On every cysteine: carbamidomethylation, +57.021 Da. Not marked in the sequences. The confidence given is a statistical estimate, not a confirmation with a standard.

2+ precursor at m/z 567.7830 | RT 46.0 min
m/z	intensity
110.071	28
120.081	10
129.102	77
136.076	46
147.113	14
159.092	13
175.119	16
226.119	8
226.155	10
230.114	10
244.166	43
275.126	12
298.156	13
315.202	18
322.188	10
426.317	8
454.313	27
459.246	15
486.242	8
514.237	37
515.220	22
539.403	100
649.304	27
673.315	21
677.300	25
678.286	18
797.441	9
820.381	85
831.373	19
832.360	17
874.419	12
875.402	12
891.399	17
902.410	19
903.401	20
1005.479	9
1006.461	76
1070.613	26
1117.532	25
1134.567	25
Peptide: KWFNEDAPK - 0.99
Share of listed intensity explained: 39%
Residues whose order the peaks leave open: N4-D6
Ions assigned: imm F at 120.081; y1-H2O at 129.102; y1 at 147.113; imm W at 159.092; y2-H2O at 226.155; y2 at 244.166; b2-NH3 at 298.156; y3 at 315.202; y6 at 673.315; y7 at 820.381; b7 at 891.399; y8 at 1006.461

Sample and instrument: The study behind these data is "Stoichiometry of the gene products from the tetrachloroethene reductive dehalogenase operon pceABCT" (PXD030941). The enzyme used for digestion was trypsin. Instrument of acquisition: Orbitrap Exploris 480.